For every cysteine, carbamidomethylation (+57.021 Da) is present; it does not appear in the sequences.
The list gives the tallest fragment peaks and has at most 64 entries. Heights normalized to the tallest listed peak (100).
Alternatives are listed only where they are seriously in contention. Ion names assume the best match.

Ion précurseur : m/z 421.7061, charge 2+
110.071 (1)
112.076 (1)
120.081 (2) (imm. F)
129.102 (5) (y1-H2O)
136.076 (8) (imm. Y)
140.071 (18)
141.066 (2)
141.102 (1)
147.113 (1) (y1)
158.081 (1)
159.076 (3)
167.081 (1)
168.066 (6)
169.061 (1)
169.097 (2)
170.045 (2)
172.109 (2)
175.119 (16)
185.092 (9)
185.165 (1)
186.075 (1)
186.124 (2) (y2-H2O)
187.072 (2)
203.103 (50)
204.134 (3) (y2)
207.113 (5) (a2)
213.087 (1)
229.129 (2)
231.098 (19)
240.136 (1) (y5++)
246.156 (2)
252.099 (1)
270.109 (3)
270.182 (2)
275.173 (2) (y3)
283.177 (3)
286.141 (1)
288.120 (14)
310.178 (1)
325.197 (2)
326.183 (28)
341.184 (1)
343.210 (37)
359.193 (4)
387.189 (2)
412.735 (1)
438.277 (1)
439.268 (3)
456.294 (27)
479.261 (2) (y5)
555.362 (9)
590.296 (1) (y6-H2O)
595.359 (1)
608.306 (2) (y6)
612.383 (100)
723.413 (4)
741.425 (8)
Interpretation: AYEGFAGK
Posterior probability: 90%
Alternatives: -
PTMs: none
Precursor error: +0.7 ppm
Share of listed intensity explained: 8%
Cleavages seen: 5 of 7
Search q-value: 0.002
Protein's organism: Mycobacterium tuberculosis
Neutral mass: 841.398 Da
Residues the ladder does not order: A1-Y2, G4-F5
Another precursor seems to contribute: TEGVIPAR (2+, m/z 421.74): 175.119 y1, 231.098 b2, 246.156 y2, 288.120 b3, 343.210 y3, 387.189 b4, 456.294 y4, 555.362 y5, 612.383 y6, 741.425 y7

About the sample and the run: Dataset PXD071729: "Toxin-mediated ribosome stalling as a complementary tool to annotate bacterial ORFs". Sample origin: Mycobacterium tuberculosis H37Rv. Digest: trypsin. The mass spectrometer was Orbitrap Eclipse.